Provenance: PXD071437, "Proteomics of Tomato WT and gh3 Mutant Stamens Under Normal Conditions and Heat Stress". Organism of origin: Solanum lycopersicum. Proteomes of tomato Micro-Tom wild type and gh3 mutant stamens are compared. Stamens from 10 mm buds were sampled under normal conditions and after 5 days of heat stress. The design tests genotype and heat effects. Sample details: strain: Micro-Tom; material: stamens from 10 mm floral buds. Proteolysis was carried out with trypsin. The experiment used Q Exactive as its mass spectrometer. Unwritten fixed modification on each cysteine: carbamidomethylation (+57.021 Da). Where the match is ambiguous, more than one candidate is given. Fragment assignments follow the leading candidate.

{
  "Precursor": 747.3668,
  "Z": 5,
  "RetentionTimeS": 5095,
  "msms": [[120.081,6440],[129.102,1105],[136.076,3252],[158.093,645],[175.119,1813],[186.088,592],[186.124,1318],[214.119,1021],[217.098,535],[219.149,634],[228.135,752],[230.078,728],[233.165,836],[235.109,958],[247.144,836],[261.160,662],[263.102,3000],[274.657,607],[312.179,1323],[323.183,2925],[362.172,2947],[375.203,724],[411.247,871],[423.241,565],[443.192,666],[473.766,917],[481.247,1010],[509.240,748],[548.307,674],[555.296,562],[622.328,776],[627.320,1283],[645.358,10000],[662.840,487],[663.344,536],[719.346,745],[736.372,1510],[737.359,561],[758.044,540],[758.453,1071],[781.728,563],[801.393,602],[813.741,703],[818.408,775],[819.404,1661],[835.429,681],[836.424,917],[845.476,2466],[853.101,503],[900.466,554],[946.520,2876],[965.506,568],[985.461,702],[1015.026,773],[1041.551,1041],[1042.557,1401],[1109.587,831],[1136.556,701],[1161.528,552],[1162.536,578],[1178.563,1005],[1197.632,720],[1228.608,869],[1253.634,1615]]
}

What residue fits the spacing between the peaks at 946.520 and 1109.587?
The spacing of 163.067 matches tyrosine (Y), whose residue mass is 163.063.

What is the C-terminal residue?
Arginine, symbol R.

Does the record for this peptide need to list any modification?
Nope.

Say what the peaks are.
- imm(F), 120.081
- imm(Y), 136.076
- y1-NH3, 158.093
- y1, 175.119
- internal NA, 186.088
- internal NV-CO, 186.124
- internal NV, 214.119
- internal VF-CO, 219.149
- internal LN, 228.135
- internal DN, 230.078
- internal FL-CO, 233.165
- a2, 235.109
- internal VF, 247.144
- internal FL, 261.160
- b2, 263.102
- y4(2+), 274.657
- y2, 312.179
- y5(2+), 323.183
- b3, 362.172
- internal FLN, 375.203
- y3, 411.247
- y7(2+), 423.241
- internal NVDN, 443.192
- y8(2+), 473.766
- a4, 481.247
- b4, 509.240
- y4, 548.307
- y9(2+), 555.296
- b5, 622.328
- y11(2+), 627.320
- y5, 645.358
- y12(2+), 662.840
- y12(2+) M+1, 663.344
- b6-NH3, 719.346
- b6, 736.372
- y6, 758.453
- b7-NH3, 818.408
- y22(3+), 819.404
- b7, 835.429
- y15(2+), 836.424
- y7, 845.476
- y16(2+), 900.466
- y8, 946.520
- y9, 1109.587
- b10-NH3, 1161.528
- b10-NH3 M+1, 1162.536
- b10, 1178.563
- y22(2+), 1228.608
- y11, 1253.634

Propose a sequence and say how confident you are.
FDVFLNVDNNVNANELDKAEFAGSYTSLPHVHR [0.99]

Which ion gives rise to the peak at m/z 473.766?
It is y8(2+) at m/z 473.766: the last 8 residues (TSLPHVHR), charge 2+.

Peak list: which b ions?
b2, b3, b4, b5, b6, b7 and b10.